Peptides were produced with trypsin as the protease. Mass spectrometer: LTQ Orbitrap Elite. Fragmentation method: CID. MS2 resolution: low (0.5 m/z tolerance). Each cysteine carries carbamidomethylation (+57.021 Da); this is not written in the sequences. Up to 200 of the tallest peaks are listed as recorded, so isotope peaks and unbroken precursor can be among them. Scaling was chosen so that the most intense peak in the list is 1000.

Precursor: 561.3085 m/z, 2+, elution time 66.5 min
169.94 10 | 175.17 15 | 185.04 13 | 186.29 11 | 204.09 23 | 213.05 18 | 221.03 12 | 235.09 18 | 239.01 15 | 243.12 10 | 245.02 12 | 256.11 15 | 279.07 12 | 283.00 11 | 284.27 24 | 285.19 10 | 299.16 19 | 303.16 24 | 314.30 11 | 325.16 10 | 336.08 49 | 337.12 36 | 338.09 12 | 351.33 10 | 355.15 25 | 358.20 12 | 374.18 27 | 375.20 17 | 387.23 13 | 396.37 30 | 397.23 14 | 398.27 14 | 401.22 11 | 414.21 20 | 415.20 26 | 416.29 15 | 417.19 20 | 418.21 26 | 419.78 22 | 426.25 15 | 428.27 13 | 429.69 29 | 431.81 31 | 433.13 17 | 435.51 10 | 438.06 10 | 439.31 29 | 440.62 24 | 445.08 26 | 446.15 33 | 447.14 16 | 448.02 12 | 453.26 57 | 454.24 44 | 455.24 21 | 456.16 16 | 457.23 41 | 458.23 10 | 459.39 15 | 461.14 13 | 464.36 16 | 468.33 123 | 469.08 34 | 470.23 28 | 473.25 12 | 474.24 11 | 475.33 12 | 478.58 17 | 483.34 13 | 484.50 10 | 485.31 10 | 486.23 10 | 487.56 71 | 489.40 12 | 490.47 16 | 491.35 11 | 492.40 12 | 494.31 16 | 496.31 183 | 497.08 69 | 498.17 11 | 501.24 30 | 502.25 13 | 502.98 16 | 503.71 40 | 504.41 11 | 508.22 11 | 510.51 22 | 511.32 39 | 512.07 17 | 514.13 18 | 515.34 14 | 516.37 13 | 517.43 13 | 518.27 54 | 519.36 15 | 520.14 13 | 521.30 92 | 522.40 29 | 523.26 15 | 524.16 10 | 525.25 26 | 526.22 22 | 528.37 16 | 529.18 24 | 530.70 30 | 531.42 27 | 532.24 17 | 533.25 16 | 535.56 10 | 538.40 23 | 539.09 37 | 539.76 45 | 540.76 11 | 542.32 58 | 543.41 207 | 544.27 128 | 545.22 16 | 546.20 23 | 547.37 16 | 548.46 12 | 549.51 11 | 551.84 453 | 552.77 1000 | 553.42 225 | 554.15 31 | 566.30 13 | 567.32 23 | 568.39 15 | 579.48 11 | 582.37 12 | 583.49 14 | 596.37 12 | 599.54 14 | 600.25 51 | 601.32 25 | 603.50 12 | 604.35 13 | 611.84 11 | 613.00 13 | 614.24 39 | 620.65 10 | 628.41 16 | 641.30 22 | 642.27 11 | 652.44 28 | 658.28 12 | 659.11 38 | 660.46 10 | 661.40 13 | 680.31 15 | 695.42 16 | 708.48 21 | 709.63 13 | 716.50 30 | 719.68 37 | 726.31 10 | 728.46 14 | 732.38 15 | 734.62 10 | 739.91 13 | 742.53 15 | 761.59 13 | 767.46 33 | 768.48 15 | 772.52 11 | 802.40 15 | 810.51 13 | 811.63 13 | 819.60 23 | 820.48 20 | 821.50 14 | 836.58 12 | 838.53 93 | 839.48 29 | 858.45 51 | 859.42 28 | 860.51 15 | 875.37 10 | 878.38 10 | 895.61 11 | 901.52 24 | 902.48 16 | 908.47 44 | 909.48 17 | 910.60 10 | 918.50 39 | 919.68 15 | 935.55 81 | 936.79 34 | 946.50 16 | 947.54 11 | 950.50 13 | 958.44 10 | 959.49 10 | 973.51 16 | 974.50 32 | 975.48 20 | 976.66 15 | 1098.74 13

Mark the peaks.
204.09 -> y2 | 303.16 -> y3 | 553.42 -> y5 | 652.44 -> y6 | 767.46 -> y7 | 838.53 -> y8 | 935.55 -> y9 | 468.33 -> y9²⁺ | 284.27 -> b2 | 355.15 -> b3 | 552.77 -> p-H2O²⁺ | 768.48 -> y7 isotope | 839.48 -> y8 isotope

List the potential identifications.
* WPADVHLVGK, 99%

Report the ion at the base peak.
That peak, m/z 552.77, is p-H2O²⁺: the whole peptide after loss of water.

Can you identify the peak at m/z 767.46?
Ion: y7. m/z: 767.46. Corresponds to the last 7 residues (DVHLVGK), charge 1+.

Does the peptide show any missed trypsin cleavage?
Zero missed sites.

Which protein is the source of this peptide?
Methionine--tRNA ligase (metG, A0A7V9Z9S7), residues 252 to 261.